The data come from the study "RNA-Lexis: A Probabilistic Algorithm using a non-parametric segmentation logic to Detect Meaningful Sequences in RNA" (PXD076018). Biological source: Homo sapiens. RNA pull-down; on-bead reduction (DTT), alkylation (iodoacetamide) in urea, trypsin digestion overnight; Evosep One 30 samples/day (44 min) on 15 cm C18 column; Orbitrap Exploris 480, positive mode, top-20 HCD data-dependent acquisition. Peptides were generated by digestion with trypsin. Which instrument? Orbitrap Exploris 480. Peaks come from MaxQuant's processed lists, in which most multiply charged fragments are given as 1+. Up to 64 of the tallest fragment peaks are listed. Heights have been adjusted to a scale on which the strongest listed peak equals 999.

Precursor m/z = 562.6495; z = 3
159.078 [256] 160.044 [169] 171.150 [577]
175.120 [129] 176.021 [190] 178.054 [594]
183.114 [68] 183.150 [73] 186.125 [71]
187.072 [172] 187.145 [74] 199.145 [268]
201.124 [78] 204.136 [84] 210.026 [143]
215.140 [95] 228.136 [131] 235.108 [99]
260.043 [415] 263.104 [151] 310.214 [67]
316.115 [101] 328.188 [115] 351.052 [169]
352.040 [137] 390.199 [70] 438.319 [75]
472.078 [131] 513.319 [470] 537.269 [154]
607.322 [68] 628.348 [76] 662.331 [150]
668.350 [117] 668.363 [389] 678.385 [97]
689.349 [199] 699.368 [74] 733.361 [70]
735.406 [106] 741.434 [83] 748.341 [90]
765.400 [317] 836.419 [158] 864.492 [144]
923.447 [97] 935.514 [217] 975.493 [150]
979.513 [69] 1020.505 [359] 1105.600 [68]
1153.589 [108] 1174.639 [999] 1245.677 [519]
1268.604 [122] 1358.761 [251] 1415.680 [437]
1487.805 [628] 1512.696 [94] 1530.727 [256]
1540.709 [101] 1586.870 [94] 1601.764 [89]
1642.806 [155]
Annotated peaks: y1 (175.120) | y4 (513.319) | y5 (628.348) | y6 (741.434) | y7 (935.514) | y10 (1174.639) | y11 (1245.677) | y12 (1358.761) | y13 (1487.805) | y14 (1586.870) | b2 (199.145) | b3 (328.188) | y13-H2O 2+ (735.406) | a2 (171.150) | internal PAAH(+57.02)LD (662.331)
Suggested sequence: VVEIAPAAH(+57.02)LDPQLR
Assignment confidence: high, 90%
Competing matches: none
Modified residues: carbamidomethylation on H9 | Monoisotopic mass: 1684.9261 Da | Mass error: +0.4 ppm | Explained intensity: 38% | Backbone bonds with an ion: 10 of 14 | Protein: Pyruvate carboxylase, mitochondrial (PC, P11498) | Taxon: Homo sapiens | Precursor neutral mass: 1684.927 Da | Stretches of unproven order: P6-A8, P12-L14